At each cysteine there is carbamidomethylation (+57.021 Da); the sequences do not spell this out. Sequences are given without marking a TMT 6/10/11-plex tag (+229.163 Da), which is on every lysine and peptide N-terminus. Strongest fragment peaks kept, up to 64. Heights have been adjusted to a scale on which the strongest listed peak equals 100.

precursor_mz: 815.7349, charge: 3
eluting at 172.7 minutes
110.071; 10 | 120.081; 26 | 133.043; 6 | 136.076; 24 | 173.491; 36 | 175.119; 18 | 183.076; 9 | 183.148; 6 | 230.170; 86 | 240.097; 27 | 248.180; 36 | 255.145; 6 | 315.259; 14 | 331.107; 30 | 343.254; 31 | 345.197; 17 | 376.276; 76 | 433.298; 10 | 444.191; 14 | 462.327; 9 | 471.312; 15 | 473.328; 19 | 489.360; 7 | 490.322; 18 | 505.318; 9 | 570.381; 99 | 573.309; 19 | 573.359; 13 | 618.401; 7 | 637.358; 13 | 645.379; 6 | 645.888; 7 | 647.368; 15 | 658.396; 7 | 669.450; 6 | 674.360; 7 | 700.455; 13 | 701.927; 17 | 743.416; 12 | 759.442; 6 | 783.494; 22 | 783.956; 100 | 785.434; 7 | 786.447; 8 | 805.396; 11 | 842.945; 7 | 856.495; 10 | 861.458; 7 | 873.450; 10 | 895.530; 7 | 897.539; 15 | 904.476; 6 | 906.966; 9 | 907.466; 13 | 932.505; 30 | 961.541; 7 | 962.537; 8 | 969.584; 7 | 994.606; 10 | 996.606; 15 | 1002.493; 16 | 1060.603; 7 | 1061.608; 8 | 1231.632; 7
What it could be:
#1 NLTEGEEYTFQVMAVNSAGR (90%)
Formula: C102[13C]4H166N27[15N]O36S
Share of listed intensity explained: 17%
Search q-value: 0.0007
Ion assignments: 175.119 is y1 +R | 674.360 is y7 | 805.396 is y8 +M | 873.450 is b6 | 1002.493 is b7 +E | 120.081 is imm. F | 136.076 is imm. Y | 230.170 is cleaved tag

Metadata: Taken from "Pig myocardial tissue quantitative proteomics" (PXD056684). Biological source: Sus scrofa domesticus. The digest was prepared with trypsin. Recorded with HCD fragmentation (instrument: Orbitrap Fusion).